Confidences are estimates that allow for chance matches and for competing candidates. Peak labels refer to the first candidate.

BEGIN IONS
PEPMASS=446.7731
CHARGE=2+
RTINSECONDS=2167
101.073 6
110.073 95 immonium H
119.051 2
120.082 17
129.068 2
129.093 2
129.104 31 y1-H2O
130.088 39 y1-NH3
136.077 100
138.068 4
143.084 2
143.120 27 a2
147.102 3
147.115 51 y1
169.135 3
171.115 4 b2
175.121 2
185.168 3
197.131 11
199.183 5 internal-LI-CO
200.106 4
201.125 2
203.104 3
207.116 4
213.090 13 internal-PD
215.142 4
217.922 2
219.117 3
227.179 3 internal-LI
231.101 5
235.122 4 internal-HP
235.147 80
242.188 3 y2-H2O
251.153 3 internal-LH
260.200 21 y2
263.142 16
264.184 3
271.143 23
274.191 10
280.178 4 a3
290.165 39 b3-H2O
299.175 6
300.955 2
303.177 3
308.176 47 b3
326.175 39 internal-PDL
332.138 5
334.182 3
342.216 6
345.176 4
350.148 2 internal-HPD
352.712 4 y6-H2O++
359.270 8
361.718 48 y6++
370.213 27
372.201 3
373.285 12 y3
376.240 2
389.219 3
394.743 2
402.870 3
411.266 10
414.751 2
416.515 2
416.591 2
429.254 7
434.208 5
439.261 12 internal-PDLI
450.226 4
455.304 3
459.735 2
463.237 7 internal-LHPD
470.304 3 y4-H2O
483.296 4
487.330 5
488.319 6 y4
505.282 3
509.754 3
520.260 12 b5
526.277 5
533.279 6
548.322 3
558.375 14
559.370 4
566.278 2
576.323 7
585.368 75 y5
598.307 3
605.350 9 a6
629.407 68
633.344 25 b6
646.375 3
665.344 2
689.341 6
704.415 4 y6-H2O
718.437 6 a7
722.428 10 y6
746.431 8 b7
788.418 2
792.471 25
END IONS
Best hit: GLHPDLIK
Conf.: 0.99
Alternatives: -
Mods: none; Calculated monoisotopic mass: 891.5178 Da; Precursor mass error: +15.5 ppm; Share of listed intensity explained: 53%; Bond coverage: 6 of 7; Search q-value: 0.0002

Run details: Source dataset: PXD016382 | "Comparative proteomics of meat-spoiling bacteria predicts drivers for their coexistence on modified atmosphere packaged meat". Sample details: material: bacterial cells; medium: meat simulation medium; time: exponential growth phase. The proteins underwent trypsin digestion. Fragmentation: HCD; instrument: Q Exactive HF-X.